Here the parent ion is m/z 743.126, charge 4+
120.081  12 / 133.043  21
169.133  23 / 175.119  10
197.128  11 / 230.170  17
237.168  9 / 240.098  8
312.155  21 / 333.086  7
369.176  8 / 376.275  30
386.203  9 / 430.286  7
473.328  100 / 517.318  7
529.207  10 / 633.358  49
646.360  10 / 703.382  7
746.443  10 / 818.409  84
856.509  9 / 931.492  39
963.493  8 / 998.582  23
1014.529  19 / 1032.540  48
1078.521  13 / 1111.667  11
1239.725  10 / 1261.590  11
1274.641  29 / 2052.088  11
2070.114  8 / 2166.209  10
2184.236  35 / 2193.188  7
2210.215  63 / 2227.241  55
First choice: [+229.1629]-SLSEGDITC[+57.0215]SVGFIPVDGC[+57.0215]IC[+57.0215]PK[+229.1629]
Est. probability: 0.99
Mods: a TMT 6/10/11-plex tag on the N-terminus, carbamidomethylation on C9, carbamidomethylation on C19, carbamidomethylation on C21 and a TMT 6/10/11-plex tag on K23
Monoisotopic mass: 2968.4750 Da
Intensity explained: 69%
Bonds covered: 14 of 22
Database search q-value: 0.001
Protein: Mucin-5AC (MUC5AC, P98088)
Location: 723-745
Organism: Homo sapiens
Assignments: 120.081 [imm. F] | 133.043 [imm. C(cam)] | 169.133 [PV-CO internal] | 197.128 [PV internal] | 230.170 [intact tag] | 237.168 [y2^2] | 312.155 [PVD internal] | 333.086 [DGC[+57.0215] internal] | 369.176 [PVDG internal] | 376.275 [y1] | 430.286 [b2] | 473.328 [y2] | 517.318 [b3] | 529.207 [PVDGC[+57.0215] internal] | 633.358 [y3] | 646.360 [b4] | 703.382 [b5] | 746.443 [y4] | 818.409 [b6] | 931.492 [b7] | 963.493 [y6] | 1014.529 [b8-H2O] | 1032.540 [b8] | 1078.521 [y7] | 1261.590 [b10-H2O] | 1274.641 [y9]

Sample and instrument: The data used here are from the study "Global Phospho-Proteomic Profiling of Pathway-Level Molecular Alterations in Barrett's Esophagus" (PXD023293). This one is from Homo sapiens. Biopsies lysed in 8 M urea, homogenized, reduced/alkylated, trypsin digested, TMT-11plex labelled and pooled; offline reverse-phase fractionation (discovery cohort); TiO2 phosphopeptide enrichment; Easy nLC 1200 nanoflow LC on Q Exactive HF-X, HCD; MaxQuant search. Conditions of this sample: material: esophageal biopsy; multiplexed: Barrett's esophagus, paired adjacent normal and non-Barrett's control biopsies. Digestion enzyme: trypsin. Instrument for these spectra: Q Exactive HF-X. Charge deconvolution was applied to those fragments whose charge was readable.